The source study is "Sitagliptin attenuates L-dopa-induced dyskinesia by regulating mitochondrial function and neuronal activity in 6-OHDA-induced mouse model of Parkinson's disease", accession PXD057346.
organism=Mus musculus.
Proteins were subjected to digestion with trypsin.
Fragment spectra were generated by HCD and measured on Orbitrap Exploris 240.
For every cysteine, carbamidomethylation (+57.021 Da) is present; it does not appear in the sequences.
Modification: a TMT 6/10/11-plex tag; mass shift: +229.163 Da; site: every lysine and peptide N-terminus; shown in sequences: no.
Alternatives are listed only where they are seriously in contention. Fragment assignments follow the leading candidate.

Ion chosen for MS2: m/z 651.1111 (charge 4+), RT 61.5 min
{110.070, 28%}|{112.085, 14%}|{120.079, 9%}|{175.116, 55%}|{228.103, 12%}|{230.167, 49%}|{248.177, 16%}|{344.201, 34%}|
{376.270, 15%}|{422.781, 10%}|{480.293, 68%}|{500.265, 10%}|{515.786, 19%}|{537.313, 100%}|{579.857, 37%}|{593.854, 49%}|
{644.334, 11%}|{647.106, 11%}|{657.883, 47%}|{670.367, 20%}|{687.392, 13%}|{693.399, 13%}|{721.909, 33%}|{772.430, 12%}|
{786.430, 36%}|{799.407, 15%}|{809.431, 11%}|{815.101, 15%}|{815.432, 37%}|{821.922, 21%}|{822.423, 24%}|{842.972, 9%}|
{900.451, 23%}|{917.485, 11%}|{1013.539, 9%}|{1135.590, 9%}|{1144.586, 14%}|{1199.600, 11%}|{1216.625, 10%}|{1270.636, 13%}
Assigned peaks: 112.085 = R-NH3 immonium; 175.116 = y1; 230.167 = cleaved tag; 344.201 = y5++; 422.781 = b4++; 480.293 = b5++; 500.265 = y3-NH3; 515.786 = y8++; 537.313 = b6++; 593.854 = b7++; 644.334 = y11++; 657.883 = b8++; 670.367 = y5-NH3; 687.392 = y5; 693.399 = b9++; 721.909 = b10++; 786.430 = b11++; 799.407 = y6-NH3; 821.922 = y14++; 822.423 = y14++ isotope; 842.972 = b12++; 900.451 = y7-NH3; 917.485 = y7; 1013.539 = y8-NH3; 1199.600 = y10-NH3; 1216.625 = y10; 1270.636 = y11-NH3
Proposed peptides: {"TGKVDNIQAGELTEGIWRR": "99%"}
Mods: only the fixed ones | Monoisotopic mass: 2600.4440 Da | Error: -11.0 ppm | Bond coverage: 11 of 18 | Observed mass: 2600.415 Da